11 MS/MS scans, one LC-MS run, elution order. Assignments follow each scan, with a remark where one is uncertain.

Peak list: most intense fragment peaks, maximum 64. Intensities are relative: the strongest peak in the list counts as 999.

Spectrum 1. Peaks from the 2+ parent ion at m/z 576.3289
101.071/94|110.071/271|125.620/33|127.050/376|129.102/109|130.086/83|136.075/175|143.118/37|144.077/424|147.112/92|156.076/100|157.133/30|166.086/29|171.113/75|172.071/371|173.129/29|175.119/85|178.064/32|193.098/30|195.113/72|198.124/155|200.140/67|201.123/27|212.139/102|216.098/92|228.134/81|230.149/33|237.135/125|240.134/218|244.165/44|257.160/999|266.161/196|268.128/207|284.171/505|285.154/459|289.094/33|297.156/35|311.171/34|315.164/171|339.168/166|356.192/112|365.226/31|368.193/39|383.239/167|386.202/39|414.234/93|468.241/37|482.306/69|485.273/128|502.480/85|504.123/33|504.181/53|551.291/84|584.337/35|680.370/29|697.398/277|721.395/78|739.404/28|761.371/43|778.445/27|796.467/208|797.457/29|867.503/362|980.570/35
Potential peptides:
#1 [Carbamidomethyl]-NLAVSQVVHK	medium, 80%
Neutral mass: 1150.643 Da
Peaks accounted for: y1 147.11 | y2 284.17 | y3 383.24 | y4 482.31 | y6 697.40 | y7 796.47 | y8 867.50 | b1 172.07 | b2 285.15 | b3 356.19 | y1-H2O 129.10 | y1-NH3 130.09 | y2-H2O 266.16 | y3-H2O 365.23 | y6-NH3 680.37 | b2-NH3 268.13 | b3-NH3 339.17 | a1 144.08 | a2 257.16 | AV-CO internal 143.12 | AV internal 171.11 | QV-CO internal 200.14 | SQ internal 216.10 | QV internal 228.13 | VH internal 237.14 | VSQ-H2O internal 297.16 | VSQ internal 315.16 | AVSQ internal 386.20 | VSQV internal 414.23 | Q immonium 101.07 | H immonium 110.07

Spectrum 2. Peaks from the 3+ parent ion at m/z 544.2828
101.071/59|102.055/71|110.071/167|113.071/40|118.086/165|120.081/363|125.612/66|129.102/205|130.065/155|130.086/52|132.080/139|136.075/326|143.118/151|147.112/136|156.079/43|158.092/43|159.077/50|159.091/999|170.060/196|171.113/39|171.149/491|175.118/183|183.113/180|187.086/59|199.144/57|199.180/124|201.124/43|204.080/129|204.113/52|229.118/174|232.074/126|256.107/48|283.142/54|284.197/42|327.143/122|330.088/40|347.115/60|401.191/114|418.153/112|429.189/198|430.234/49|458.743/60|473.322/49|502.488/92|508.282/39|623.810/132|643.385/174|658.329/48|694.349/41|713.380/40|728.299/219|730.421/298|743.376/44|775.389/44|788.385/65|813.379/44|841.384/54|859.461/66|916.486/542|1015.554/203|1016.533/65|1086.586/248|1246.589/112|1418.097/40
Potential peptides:
#1 VVWC[Carbamidomethyl]AVGEQE[Carbamidomethyl]LRK	low, 55%
Neutral mass: 1629.827 Da
Peaks accounted for: y1 147.11 | y5 730.42 | y6 859.46 | y6++ 430.23 | y7 916.49 | y7++ 458.74 | y8 1015.55 | y8++ 508.28 | y9 1086.59 | y10++ 623.81 | b2 199.14 | y1-H2O 129.10 | y1-NH3 130.09 | y5-NH3 713.38 | a2 171.15 | WC[Carbamidomethyl]A internal 418.15 | Q immonium 101.07 | E immonium 102.06 | W immonium 159.09

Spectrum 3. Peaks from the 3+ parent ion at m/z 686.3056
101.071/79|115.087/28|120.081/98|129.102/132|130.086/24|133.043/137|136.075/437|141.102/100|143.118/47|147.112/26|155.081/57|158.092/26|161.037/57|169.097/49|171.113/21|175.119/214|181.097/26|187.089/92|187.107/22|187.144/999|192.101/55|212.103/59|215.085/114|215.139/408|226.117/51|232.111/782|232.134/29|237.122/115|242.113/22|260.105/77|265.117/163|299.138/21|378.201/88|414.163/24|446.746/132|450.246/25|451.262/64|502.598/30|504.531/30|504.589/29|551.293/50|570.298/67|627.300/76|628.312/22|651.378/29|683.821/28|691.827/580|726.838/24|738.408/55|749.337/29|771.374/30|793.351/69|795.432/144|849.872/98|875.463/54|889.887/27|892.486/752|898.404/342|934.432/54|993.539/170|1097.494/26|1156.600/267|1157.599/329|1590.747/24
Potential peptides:
#1 C[Carbamidomethyl]VPNSN[Deamidated]ERYYGYTGAFR with an M+2 precursor	fairly high, 90%
Bonds covered: 11 of 16; Neutral mass: 2055.895 Da (M+2 peak)
Peaks accounted for: y1 175.12 | y4 450.25 | y5 551.29 | y7 771.37 | y8 934.43 | y9 1097.49 | y10++ 627.30 | y11++ 691.83 | y12++ 749.34 | y14++ 849.87 | y15++ 898.40 | b2 260.11 | y1-NH3 158.09 | y15-NH3++ 889.89 | a1 133.04 | a2 232.11 | PNSN[Deamidated] internal 414.16 | F immonium 120.08 | Y immonium 136.08

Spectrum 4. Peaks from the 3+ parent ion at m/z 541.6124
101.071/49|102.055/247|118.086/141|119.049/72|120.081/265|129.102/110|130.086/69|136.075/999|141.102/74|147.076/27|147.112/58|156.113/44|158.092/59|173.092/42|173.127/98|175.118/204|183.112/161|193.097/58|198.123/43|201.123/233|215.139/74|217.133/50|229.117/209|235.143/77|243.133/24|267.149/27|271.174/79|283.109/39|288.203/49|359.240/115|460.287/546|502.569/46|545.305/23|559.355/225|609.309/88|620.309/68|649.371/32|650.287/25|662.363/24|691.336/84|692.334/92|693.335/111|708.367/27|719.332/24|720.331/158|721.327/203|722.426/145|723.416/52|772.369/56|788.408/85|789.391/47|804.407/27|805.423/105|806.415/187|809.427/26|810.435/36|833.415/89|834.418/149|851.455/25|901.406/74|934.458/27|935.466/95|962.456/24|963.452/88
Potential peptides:
#1 KM[Oxidation]YLGYEYVTAIR	high, 99%
Mass error: -1.3 ppm; Bonds covered: 8 of 12; Neutral mass: 1621.815 Da; Specificity: one end was not made by the enzyme
Peaks accounted for: y1 175.12 | y2 288.20 | y3 359.24 | y4 460.29 | y5 559.36 | y7 851.46 | b5 609.31 | b6 772.37 | b7 901.41 | y1-NH3 158.09 | y2-NH3 271.17 | b5-CH4SO 545.31 | b6-CH4SO 708.37 | E immonium 102.06 | Y immonium 136.08

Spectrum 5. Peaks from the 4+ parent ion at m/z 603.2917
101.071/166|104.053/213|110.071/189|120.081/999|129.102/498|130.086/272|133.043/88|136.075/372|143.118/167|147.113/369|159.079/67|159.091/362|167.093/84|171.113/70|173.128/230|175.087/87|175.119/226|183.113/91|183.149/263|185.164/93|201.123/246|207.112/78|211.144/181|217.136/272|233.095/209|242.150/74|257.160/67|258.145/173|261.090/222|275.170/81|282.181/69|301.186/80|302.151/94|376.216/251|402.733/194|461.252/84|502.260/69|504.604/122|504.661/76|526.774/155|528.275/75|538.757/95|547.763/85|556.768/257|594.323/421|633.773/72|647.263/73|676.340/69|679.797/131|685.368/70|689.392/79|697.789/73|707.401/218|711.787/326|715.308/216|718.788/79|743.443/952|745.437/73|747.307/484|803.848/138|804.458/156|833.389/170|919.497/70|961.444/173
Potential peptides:
#1 KGDTFSC[Carbamidomethyl]M[Oxidation]VGH[Carbamidomethyl]EALPLAFTQK	very low, 25%
Neutral mass: 2409.138 Da
Peaks accounted for: y1 147.11 | y2 275.17 | y3 376.22 | y5 594.32 | y6 707.40 | y7 804.46 | y7++ 402.73 | b11++ 647.26 | b12++ 711.79 | b13++ 747.31 | b14++ 803.85 | y1-H2O 129.10 | y1-NH3 130.09 | y2-H2O 257.16 | y2-NH3 258.15 | y6-H2O 689.39 | y12-NH3++ 676.34 | ALP internal 282.18 | Q immonium 101.07 | M immonium 104.05 | H immonium 110.07 | F immonium 120.08 | C(cam) immonium 133.04

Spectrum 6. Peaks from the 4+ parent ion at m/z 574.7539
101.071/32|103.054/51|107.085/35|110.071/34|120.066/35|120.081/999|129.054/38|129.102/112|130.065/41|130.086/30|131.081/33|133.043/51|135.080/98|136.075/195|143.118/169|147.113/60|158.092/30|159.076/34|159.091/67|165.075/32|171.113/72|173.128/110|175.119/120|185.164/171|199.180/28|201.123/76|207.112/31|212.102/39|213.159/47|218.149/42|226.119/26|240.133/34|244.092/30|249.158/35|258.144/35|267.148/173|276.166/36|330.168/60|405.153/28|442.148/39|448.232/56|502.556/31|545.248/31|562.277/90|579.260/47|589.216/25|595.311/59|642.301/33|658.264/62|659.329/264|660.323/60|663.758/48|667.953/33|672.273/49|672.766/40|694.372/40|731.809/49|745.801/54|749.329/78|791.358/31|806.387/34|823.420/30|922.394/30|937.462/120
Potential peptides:
#1 FFSASC[Carbamidomethyl]VPGADKGQFPNLC[Carbamidomethyl]R, carrying a calcium ion in place of two protons (+37.947 Da) at an undetermined site	low, 40%
Neutral mass: 2294.986 Da
Peaks accounted for: y1 175.12 | y3 448.23 | y4 562.28 | y5 659.33 | y5++ 330.17 | y6 806.39 | y13++ 749.33 | y16++ 922.39 | y18+++ 667.95 | b14++ 745.80 | y1-NH3 158.09 | y4-NH3 545.25 | y5-NH3 642.30 | b13-H2O++ 672.77 | a2 267.15 | SA-CO internal 131.08 | SA internal 159.08 | PN internal 212.10 | PGA internal 226.12 | Q immonium 101.07 | F immonium 120.08 | C(cam) immonium 133.04

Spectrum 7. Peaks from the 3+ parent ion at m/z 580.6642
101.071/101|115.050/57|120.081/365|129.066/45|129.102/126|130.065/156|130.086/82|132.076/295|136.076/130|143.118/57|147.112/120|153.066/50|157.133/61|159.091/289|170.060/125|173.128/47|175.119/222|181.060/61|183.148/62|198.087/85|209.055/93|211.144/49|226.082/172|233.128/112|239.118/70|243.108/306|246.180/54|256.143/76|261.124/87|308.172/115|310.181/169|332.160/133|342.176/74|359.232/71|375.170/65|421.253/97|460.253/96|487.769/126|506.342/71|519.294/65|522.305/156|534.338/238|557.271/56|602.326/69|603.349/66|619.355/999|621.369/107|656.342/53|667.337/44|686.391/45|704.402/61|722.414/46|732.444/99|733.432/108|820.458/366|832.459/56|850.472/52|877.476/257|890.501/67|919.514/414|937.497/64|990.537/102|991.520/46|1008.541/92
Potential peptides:
#1 IH[Carbamidomethyl]LISTQSAIPYALR	low, 55%
#2 [Carbamidomethyl]-IHLISTQSAIPYALR	very low, 20%
These differ only in where the modification sits.
Neutral mass: 1738.971 Da
Peaks accounted for (top candidate): y1 175.12 | y4 522.31 | y5 619.36 | y5++ 310.18 | y6 732.44 | y8 890.50 | b2 308.17 | b3 421.25 | b4 534.34 | b5 621.37 | b6 722.41 | b7 850.47 | b8 937.50 | b9 1008.54 | y5-NH3 602.33 | b6-H2O 704.40 | b7-H2O 832.46 | b8-H2O++ 460.25 | b9-H2O 990.54 | b9-NH3 991.52 | a4 506.34 | IP-CO internal 183.15 | IP internal 211.14 | PY-CO internal 233.13 | PY internal 261.12 | PYA internal 332.16 | Q immonium 101.07 | Y immonium 136.08

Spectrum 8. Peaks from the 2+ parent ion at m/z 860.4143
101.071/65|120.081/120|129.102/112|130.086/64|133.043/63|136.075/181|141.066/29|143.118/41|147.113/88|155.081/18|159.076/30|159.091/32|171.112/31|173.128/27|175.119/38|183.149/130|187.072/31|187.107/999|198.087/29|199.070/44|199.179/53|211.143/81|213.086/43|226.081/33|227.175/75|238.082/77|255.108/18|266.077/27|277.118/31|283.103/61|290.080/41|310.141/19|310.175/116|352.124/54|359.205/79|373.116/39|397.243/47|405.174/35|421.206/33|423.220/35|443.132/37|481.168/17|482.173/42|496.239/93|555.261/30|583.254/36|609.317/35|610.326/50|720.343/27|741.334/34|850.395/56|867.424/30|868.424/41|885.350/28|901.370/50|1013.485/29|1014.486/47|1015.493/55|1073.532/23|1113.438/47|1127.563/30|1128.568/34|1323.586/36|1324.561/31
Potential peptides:
#1 LDGPTEQC[Carbamidomethyl]PDPLPLPA	medium, 80%
Neutral mass: 1718.814 Da
Peaks accounted for: y2 187.11 | y4 397.24 | b7 741.33 | b8 901.37 | b12 1323.59 | PDP internal 310.14 | C[Carbamidomethyl]PD internal 373.12 | PDPL internal 423.22 | Q immonium 101.07 | C(cam) immonium 133.04

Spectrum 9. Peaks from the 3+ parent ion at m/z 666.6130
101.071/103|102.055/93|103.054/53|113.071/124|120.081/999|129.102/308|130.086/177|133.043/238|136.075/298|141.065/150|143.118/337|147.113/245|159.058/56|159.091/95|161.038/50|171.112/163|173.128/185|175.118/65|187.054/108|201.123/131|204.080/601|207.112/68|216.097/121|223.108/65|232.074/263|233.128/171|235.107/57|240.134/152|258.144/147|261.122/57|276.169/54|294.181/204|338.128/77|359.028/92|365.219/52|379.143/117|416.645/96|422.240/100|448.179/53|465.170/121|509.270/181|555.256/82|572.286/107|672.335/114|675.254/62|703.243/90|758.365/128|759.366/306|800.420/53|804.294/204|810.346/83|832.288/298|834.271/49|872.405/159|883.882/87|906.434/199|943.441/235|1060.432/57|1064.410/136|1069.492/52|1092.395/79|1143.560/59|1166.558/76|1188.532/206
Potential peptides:
#1 C[Carbamidomethyl]AFSSQEPYFSYSGAFK with a sodium ion in place of a proton (+21.982 Da) (unlocalised)	fairly high, 90%
Neutral mass: 1996.817 Da
Peaks accounted for: y1 147.11 | y2 294.18 | y3 365.22 | y4 422.24 | y5 509.27 | y6 672.34 | y7 759.37 | y8 906.43 | y9 1069.49 | y10 1166.56 | y14++ 810.35 | y15++ 883.88 | b2 232.07 | b3 379.14 | b7 832.29 | b9 1092.40 | y1-H2O 129.10 | y1-NH3 130.09 | y2-H2O 276.17 | a1 133.04 | a2 204.08 | a7 804.29 | a9 1064.41 | FS-CO internal 207.11 | SQ internal 216.10 | PY-CO internal 233.13 | FS internal 235.11 | PY internal 261.12 | Q immonium 101.07 | F immonium 120.08 | Y immonium 136.08

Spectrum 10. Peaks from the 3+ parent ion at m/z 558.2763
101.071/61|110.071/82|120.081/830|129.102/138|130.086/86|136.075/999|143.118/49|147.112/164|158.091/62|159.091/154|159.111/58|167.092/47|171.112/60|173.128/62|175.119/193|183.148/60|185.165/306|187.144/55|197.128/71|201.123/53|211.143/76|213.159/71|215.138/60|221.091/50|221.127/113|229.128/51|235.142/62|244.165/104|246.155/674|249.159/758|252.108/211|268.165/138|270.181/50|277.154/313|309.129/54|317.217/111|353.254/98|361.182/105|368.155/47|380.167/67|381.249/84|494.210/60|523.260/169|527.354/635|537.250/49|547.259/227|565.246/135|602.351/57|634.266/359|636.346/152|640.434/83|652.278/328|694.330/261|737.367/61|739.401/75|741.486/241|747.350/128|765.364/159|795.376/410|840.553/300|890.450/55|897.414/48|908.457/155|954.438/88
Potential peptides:
#1 GH[Carbamidomethyl]GAGGASILTFWDAR	low, 45%
#2 [Carbamidomethyl]-GHGAGGASILTFWDAR	very low, 25%
These differ only in where the modification sits.
Neutral mass: 1671.807 Da
Peaks accounted for (top candidate): y1 175.12 | y2 246.16 | y3 361.18 | y4 547.26 | y5 694.33 | y6 795.38 | y7 908.46 | b2 252.11 | b3 309.13 | b4 380.17 | b6 494.21 | b7 565.25 | b8 652.28 | b9 765.36 | y1-NH3 158.09 | y2-NH3 229.13 | y7-H2O 890.45 | b8-H2O 634.27 | b9-H2O 747.35 | a7 537.25 | a9 737.37 | SI-CO internal 173.13 | LT-CO internal 187.14 | LT-H2O internal 197.13 | SI internal 201.12 | LT internal 215.14 | H immonium 110.07 | F immonium 120.08 | W immonium 159.09

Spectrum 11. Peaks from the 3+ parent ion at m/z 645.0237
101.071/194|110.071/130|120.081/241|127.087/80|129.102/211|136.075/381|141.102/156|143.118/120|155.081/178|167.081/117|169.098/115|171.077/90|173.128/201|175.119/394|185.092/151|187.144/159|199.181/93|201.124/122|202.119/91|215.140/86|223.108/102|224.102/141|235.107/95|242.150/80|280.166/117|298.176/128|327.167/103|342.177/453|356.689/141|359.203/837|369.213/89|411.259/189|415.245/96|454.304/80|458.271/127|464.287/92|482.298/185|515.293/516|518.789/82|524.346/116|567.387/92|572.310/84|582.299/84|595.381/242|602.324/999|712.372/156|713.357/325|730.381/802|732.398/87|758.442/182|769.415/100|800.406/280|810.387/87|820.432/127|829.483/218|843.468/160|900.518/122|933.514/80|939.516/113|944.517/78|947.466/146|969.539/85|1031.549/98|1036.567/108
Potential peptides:
#1 APKSLIYAASSLQSGVPSR with an M+1 precursor	fairly high, 90%
Bonds covered: 8 of 18; Neutral mass: 1932.049 Da (M+1 peak)
Peaks accounted for: y1 175.12 | y3 359.20 | y4 458.27 | y5 515.29 | y6 602.32 | y7 730.38 | y8 843.47 | b2 169.10 | y3-NH3 342.18 | y7-H2O 712.37 | y7-NH3 713.36 | y7-H2O++ 356.69 | b3-NH3 280.17 | a2 141.10 | PS-H2O internal 167.08 | SL-CO internal 173.13 | PS internal 185.09 | SL internal 201.12 | YA internal 235.11 | LQ internal 242.15 | Q immonium 101.07 | Y immonium 136.08

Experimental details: Organisms in this study: Mycobacterium tuberculosis and Homo sapiens. The sample: extract: FASP tryptic digest. Enzyme: trypsin. Spectra were recorded on Q Exactive using HCD fragmentation.